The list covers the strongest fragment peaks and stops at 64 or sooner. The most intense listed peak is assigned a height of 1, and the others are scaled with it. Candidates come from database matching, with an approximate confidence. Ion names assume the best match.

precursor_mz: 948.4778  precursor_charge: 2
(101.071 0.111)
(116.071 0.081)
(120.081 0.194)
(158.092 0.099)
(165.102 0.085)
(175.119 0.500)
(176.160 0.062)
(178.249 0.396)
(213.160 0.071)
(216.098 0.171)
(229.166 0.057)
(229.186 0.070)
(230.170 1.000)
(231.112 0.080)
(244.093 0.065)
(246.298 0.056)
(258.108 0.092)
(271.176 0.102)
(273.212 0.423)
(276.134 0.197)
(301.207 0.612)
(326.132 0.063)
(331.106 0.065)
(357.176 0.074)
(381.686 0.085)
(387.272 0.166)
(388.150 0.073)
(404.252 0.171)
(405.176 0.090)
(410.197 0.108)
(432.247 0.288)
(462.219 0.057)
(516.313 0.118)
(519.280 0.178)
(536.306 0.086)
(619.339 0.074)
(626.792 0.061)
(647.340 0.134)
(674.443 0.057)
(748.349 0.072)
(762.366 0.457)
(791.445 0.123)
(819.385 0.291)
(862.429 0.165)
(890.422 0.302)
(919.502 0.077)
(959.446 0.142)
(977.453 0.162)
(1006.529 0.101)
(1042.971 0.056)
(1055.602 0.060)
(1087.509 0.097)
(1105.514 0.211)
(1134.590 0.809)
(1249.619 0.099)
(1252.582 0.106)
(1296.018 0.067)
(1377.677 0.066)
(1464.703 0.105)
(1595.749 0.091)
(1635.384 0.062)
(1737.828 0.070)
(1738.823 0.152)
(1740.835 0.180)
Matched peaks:
ion	m/z
y1	175.119
y3	387.272
y4	516.313
y6	791.445
y7	919.502
y8	1006.529
y10	1134.590
y11	1249.619
y12	1377.677
y13	1464.703
y14	1595.749
b1	301.207
b2	432.247
b3	519.280
b4	647.340
b5	762.366
b6	819.385
b7	890.422
b8	977.453
b9	1105.514
b10	1252.582
y1-NH3	158.092
y2-NH3	271.176
b8-H2O	959.446
b9-H2O	1087.509
a1	273.212
a2	404.252
a4	619.339
a7	862.429
internal-VI	213.160
internal-SQ	216.098
internal-QD	244.093
internal-QE	258.108
internal-QF	276.134
internal-QEV	357.176
internal-FQE	405.176
Imm-Q	101.071
Imm-F	120.081
cleaved tag	230.170
Peptide call: (tmt)-AMSQDGASQFQEVIR
Probability correct: 99%
Modified residues: a TMT 6/10/11-plex tag on the N-terminus | Source protein: UTP--glucose-1-phosphate uridylyltransferase (UGP2, Q16851) | Protein positions: 11-25

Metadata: organism=Homo sapiens. Recorded for this sample: material: secretome (cell culture supernatant). The digest was prepared with trypsin. For these measurements the instrument was Q Exactive.